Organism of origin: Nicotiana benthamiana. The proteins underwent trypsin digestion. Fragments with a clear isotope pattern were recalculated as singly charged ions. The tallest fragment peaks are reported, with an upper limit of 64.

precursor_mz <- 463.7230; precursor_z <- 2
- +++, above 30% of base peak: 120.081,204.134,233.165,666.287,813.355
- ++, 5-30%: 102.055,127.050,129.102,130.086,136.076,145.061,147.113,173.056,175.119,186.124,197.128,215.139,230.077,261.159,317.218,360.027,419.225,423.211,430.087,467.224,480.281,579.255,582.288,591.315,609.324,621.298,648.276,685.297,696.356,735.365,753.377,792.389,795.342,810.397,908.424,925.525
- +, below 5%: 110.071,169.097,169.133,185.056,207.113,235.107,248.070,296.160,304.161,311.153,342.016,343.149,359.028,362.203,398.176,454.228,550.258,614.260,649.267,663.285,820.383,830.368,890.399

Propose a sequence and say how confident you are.
LFSC(cam)GTNK 99%

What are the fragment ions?
120.081 = imm(F); 129.102 = y1-H2O; 130.086 = y1-NH3; 147.113 = y1; 207.113 = FS-CO internal; 233.165 = a2; 235.107 = FS internal; 248.070 = SC(cam) internal; 261.159 = b2; 362.203 = y3; 398.176 = y7-H2O 2+; 419.225 = y4; 579.255 = y5; 648.276 = b6-H2O; 666.287 = b6; 795.342 = y7-H2O; 813.355 = y7

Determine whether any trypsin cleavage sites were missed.
Zero missed sites.